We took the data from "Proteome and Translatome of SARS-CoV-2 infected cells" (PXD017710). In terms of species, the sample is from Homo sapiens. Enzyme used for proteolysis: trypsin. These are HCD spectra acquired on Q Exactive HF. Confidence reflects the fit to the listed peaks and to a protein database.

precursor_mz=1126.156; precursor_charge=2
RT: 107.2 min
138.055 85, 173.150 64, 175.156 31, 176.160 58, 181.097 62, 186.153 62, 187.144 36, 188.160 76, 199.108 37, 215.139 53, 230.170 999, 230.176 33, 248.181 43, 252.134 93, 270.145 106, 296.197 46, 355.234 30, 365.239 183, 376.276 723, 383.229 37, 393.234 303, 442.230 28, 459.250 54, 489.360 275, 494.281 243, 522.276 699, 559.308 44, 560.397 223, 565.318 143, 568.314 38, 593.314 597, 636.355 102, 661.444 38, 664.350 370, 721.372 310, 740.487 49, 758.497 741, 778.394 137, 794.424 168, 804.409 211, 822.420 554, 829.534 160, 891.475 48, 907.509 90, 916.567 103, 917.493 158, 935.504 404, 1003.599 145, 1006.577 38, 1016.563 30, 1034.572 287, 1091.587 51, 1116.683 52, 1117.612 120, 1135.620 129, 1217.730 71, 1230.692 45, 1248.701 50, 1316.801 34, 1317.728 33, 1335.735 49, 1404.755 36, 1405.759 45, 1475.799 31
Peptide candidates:
- [+229.1629]-YEAAGTLVTLSSAPTAIK[+229.1629] (confidence 99%)
Chemical formula: C96[13C]8H173N21[15N]2O31
Calculated mass: 2250.2877 Da
Intensity explained: 91%
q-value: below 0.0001
Protein's organism: Homo sapiens
Order not shown by the fragments: none
Ion assignments:
int. PT-H2O 181.097
int. TL-CO 187.144
int. PT 199.108
int. TL 215.139
tag ion 230.170
int. APT-H2O 252.134
int. APT 270.145
a1 365.239
y1 376.276
int. PTAI 383.229
b1 393.234
y2 489.360
a2 494.281
b2 522.276
y3 560.397
a3 565.318
b3 593.314
a4 636.355
y4 661.444
b4 664.350
b5 721.372
y5-H2O 740.487
y5 758.497
a6 794.424
b6-H2O 804.409
b6 822.420
y6 829.534
a7 907.509
y7 916.567
b7-H2O 917.493
b7 935.504
y8 1003.599
a8 1006.577
b8-H2O 1016.563
b8 1034.572
y9 1116.683
b9-H2O 1117.612
b9 1135.620
y10 1217.730
b10-H2O 1230.692
b10 1248.701
y11 1316.801
b11-H2O 1317.728
b11 1335.735
b12-H2O 1404.755
b12-H2O isotope 1405.759
b13-H2O 1475.799